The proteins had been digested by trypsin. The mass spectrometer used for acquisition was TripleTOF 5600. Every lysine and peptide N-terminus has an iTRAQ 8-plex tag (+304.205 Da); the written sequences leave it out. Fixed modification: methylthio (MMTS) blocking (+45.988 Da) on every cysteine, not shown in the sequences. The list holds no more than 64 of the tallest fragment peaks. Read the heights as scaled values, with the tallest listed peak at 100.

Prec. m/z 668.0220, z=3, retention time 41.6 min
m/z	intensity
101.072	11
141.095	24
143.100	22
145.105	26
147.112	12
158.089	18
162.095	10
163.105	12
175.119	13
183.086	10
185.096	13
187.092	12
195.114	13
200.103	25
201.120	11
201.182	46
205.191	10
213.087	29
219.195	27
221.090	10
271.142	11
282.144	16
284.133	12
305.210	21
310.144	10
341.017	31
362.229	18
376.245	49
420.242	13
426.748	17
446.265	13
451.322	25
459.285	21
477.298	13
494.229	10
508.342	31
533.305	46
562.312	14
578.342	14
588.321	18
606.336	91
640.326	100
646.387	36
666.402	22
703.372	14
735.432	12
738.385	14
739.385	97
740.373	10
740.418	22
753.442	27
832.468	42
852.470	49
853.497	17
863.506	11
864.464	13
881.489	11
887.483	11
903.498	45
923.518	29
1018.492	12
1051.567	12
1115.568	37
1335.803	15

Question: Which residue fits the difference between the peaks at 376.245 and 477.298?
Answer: That is a gap of 101.053, so it matches threonine (T) (residue mass 101.048).

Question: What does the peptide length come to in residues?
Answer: 17 amino acid residues.

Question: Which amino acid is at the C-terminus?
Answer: The residue is arginine (R).

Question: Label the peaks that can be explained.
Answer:
m/z 606.336: b3
m/z 376.245: b1
m/z 533.305: y5
m/z 903.498: y9
m/z 832.468: y8
m/z 1115.568: y11
m/z 646.387: y6
m/z 459.285: b2-H2O
m/z 305.210: intact tag
m/z 588.321: b3-H2O
m/z 282.144: int PPS
m/z 578.342: a3
m/z 446.265: y4
m/z 175.119: y1
m/z 477.298: b2
m/z 887.483: b6

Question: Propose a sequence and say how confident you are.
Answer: ATEPPSPDAGELSLASR [strong]

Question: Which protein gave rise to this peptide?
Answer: ATP-dependent RNA helicase SUPV3L1, mitochondrial (SUPV3L1, Q8IYB8), residues 720 to 736.

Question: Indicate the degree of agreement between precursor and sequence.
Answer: The calculated value is m/z 668.0180, and the resulting error is +6.0 ppm.

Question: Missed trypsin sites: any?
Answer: No, none.

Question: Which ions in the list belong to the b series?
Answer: b1, b2, b3 and b6.